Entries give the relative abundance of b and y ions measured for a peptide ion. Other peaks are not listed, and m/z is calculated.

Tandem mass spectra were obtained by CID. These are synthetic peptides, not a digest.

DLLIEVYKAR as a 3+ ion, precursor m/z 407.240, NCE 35
229.12 ... 140 b2
342.20 ... 40 b3
383.22 ... 20 y6 2+
439.76 ... 230 y7 2+
496.30 ... 1000 y8 2+

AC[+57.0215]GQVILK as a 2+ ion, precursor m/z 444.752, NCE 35
147.11 ... 40 y1
232.08 ... 230 b2
260.20 ... 70 y2
373.28 ... 50 y3
409.23 ... 260 y7 2+
417.16 ... 20 b4
472.35 ... 40 y4
516.22 ... 30 b5
600.41 ... 30 y5
629.31 ... 50 b6
657.43 ... 1000 y6
742.39 ... 100 b7
817.46 ... 10 y7

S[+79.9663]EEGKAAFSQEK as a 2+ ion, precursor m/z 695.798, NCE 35
276.16 ... 40 y2
297.05 ... 30 b2
341.63 ... 10 b6 2+
390.70 ... 10 y7 2+
404.21 ... 20 y3
426.09 ... 70 b3
454.75 ... 20 y8 2+
483.11 ... 350 b4
491.25 ... 220 y4
547.78 ... 350 y10 2+
611.21 ... 50 b5
612.30 ... 250 y11 2+
638.31 ... 1000 y5
682.24 ... 60 b6
709.35 ... 270 y6
753.28 ... 40 b7
780.39 ... 600 y7
900.35 ... 50 b8
908.48 ... 70 y8
965.51 ... 320 y9
987.38 ... 20 b9
1094.55 ... 20 y10
1115.44 ... 20 b10
1244.48 ... 70 b11

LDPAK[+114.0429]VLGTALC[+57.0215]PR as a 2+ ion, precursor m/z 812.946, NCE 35
272.17 ... 60 y2
397.21 ... 10 b4
432.20 ... 120 y3
545.29 ... 80 y4
614.85 ... 50 y10 2+
616.32 ... 110 y5
639.35 ... 80 b5
650.36 ... 30 y11 2+
677.36 ... 20 b12 2+
698.89 ... 1000 y12 2+
717.37 ... 80 y6
725.89 ... 10 b13 2+
738.41 ... 110 b6
756.40 ... 110 y13 2+
774.39 ... 330 y7
851.50 ... 130 b7
887.48 ... 250 y8
908.52 ... 40 b8
986.55 ... 220 y9
1009.57 ... 40 b9
1080.60 ... 40 b10
1193.69 ... 90 b11
1228.68 ... 30 y10
1353.72 ... 90 b12

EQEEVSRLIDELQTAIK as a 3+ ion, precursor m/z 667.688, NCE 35
258.11 ... 30 b2
260.20 ... 70 y2
331.23 ... 60 y3
337.22 ... 20 y6 2+
387.15 ... 20 b3
401.74 ... 20 y7 2+
432.28 ... 180 y4
459.25 ... 80 y8 2+
486.24 ... 90 b8 2+
515.79 ... 50 y9 2+
516.19 ... 40 b4
542.79 ... 70 b9 2+
560.34 ... 290 y5
572.33 ... 10 y10 2+
600.30 ... 50 b10 2+
615.26 ... 20 b5
650.39 ... 250 y11 2+
673.42 ... 130 y6
693.90 ... 660 y12 2+
702.29 ... 20 b6
721.36 ... 60 b12 2+
743.44 ... 380 y13 2+
785.39 ... 60 b13 2+
802.47 ... 180 y7
807.96 ... 220 y14 2+
835.92 ... 30 b14 2+
858.40 ... 20 b7
871.43 ... 70 b15 2+
872.48 ... 480 y15 2+
917.49 ... 1000 y8
927.98 ... 130 b16 2+
936.51 ... 50 y16 2+
971.48 ... 40 b8
1030.58 ... 90 y9
1084.56 ... 10 b9
1143.66 ... 30 y10

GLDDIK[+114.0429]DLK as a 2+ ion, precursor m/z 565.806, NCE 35
171.11 ... 80 b2
260.20 ... 570 y2
286.14 ... 140 b3
365.73 ... 40 y5 2+
375.22 ... 360 y3
401.17 ... 220 b4
423.24 ... 60 y6 2+
480.75 ... 770 y7 2+
514.25 ... 330 b5
537.30 ... 270 y8 2+
617.36 ... 1000 y4
730.45 ... 310 y5
756.39 ... 270 b6
845.47 ... 360 y6
871.42 ... 660 b7
960.50 ... 740 y7
984.50 ... 330 b8

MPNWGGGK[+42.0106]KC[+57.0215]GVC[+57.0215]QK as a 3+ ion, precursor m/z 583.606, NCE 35
229.10 ... 20 b2
343.14 ... 30 b3
376.16 ... 20 y6 2+
435.20 ... 30 y3
440.21 ... 20 y7 2+
525.27 ... 30 y8 2+
529.22 ... 40 b4
534.27 ... 90 y4
553.78 ... 20 y9 2+
591.29 ... 30 y5
610.80 ... 240 y11 2+
703.84 ... 270 y12 2+
751.32 ... 80 y6
760.86 ... 410 y13 2+
801.85 ... 40 b14 2+
809.38 ... 1000 y14 2+
870.39 ... 20 b8
879.42 ... 20 y7

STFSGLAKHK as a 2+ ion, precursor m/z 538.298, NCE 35
189.09 ... 87 b2
284.17 ... 348 y2
370.72 ... 87 y7 2+
412.27 ... 87 y3
423.19 ... 87 b4
444.26 ... 1000 y8 2+
465.25 ... 174 b9 2+
483.30 ... 261 y4
494.78 ... 130 y9 2+
593.29 ... 87 b6
596.39 ... 87 y5
653.41 ... 435 y6
664.33 ... 130 b7
740.44 ... 565 y7
792.43 ... 130 b8
887.51 ... 348 y8
929.48 ... 87 b9

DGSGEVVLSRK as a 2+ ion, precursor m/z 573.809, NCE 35
260.09 ... 30 b3
301.70 ... 20 y5 2+
303.21 ... 40 y2
317.11 ... 60 b4
351.24 ... 20 y6 2+
390.25 ... 220 y3
415.76 ... 30 y7 2+
444.27 ... 170 y8 2+
446.15 ... 110 b5
487.79 ... 200 y9 2+
500.76 ... 80 b10 2+
503.33 ... 450 y4
516.30 ... 1000 y10 2+
545.22 ... 140 b6
602.40 ... 600 y5
644.29 ... 70 b7
701.47 ... 450 y6
757.37 ... 40 b8
830.51 ... 100 y7
844.40 ... 20 b9
887.53 ... 80 y8
1000.51 ... 110 b10

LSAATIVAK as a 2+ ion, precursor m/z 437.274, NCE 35
147.11 ... 20 y1
201.12 ... 360 b2
218.15 ... 30 y2
272.16 ... 40 b3
317.22 ... 30 y3
337.22 ... 30 y7 2+
343.20 ... 60 b4
380.73 ... 30 y8 2+
430.30 ... 70 y4
531.35 ... 180 y5
557.33 ... 10 b6
602.39 ... 230 y6
656.40 ... 20 b7
673.42 ... 1000 y7
727.43 ... 20 b8
760.46 ... 260 y8

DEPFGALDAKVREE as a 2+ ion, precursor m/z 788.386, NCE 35
433.20 ... 60 y3
480.26 ... 20 y8 2+
532.27 ... 60 y4
544.29 ... 50 y10 2+
546.22 ... 10 b5
617.26 ... 50 b6
650.34 ... 40 b12 2+
660.37 ... 50 y5
666.35 ... 1000 y12 2+
714.86 ... 60 b13 2+
730.34 ... 170 b7
731.40 ... 250 y6
845.37 ... 20 b8
846.43 ... 120 y7
916.40 ... 10 b9
959.52 ... 120 y8
1030.55 ... 40 y9
1087.57 ... 100 y10
1143.57 ... 30 b11
1234.64 ... 30 y11
1331.70 ... 30 y12

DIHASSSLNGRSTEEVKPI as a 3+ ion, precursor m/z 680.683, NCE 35
219.11 ... 27 b4 2+
228.66 ... 14 y4 2+
229.12 ... 370 b2
349.66 ... 82 b7 2+
357.25 ... 55 y3
357.71 ... 27 y6 2+
366.18 ... 192 b3
437.21 ... 137 b4
456.32 ... 68 y4
463.22 ... 14 b9 2+
491.73 ... 14 b10 2+
524.25 ... 68 b5
529.80 ... 27 y9 2+
558.31 ... 68 y10 2+
569.78 ... 55 b11 2+
585.36 ... 68 y5
611.28 ... 55 b6
613.30 ... 41 b12 2+
615.33 ... 178 y11 2+
663.82 ... 384 b13 2+
671.87 ... 575 y12 2+
698.31 ... 41 b7
714.40 ... 68 y6
715.39 ... 55 y13 2+
728.34 ... 233 b14 2+
758.90 ... 123 y14 2+
792.87 ... 658 b15 2+
802.42 ... 466 y15 2+
811.39 ... 27 b8
837.94 ... 411 y16 2+
842.40 ... 1000 b16 2+
902.48 ... 27 y8
906.47 ... 808 y17 2+
925.44 ... 27 b9
954.97 ... 55 b18 2+
963.01 ... 55 y18 2+
1115.61 ... 14 y10